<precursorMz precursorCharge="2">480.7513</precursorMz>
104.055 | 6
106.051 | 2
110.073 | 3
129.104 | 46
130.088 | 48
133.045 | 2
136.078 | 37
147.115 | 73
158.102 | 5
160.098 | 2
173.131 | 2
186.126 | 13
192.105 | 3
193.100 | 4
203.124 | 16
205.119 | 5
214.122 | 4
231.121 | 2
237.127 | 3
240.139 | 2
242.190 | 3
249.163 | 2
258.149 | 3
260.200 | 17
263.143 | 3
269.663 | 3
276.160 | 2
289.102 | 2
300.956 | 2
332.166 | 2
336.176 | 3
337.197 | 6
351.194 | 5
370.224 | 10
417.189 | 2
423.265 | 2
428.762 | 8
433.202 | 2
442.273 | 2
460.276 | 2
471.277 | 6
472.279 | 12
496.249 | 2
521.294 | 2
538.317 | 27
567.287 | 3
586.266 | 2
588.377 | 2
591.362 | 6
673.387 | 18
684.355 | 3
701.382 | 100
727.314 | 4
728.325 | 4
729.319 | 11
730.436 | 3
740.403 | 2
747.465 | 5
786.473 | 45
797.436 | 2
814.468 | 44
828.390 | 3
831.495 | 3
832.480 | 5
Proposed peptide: GYDHIVEK (0.55) / something unlisted (0.45)
Observed mass: 959.488 Da
Peak annotations:
ion	m/z
y1	147.115
y2	276.160
y6	740.403
b5	586.266
y1-NH3	130.088
y2-H2O	258.149
y4-NH3	471.277
a2	193.100
H immonium	110.073
Y immonium	136.078

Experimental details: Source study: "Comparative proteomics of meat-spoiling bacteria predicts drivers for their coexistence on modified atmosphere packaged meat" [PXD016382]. The sample: material: bacterial cells; medium: meat simulation medium; time: exponential growth phase. The protease here was trypsin. Instrument used: Q Exactive HF-X. Fragmentation used: HCD.